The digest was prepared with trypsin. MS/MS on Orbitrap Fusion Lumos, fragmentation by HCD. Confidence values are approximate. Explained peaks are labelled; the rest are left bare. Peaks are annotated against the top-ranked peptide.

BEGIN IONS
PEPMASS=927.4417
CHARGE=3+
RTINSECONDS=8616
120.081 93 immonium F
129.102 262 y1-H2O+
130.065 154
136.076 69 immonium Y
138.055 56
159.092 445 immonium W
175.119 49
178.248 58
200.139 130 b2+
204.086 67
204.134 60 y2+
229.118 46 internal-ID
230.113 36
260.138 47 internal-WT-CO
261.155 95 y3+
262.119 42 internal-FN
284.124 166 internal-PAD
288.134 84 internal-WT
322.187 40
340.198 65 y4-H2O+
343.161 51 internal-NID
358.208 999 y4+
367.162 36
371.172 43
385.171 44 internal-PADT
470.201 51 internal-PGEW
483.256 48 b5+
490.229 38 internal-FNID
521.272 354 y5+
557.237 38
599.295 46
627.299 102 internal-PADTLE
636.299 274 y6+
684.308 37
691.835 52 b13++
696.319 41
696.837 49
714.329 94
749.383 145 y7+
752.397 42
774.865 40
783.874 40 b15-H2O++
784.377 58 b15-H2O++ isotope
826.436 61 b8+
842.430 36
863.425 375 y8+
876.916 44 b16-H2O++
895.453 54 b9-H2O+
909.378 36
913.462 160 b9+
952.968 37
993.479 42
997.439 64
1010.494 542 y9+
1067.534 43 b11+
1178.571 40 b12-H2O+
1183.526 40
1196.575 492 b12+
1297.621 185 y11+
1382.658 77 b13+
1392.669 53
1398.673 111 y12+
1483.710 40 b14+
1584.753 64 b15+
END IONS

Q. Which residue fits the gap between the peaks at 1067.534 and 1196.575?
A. Gap: 129.041 | Match: glutamate (E) | Residue mass: 129.043

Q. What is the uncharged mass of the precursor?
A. The neutral mass is 2779.303 Da, from (m/z − 1.00728) × 3.

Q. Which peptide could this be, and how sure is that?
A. {"AKPADTLESPGEWTTWFNIDYPGGK": "very high"}

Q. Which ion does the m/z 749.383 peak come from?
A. m/z 749.383 is assigned as y7+, that is, the last 7 residues (IDYPGGK), charge 1+.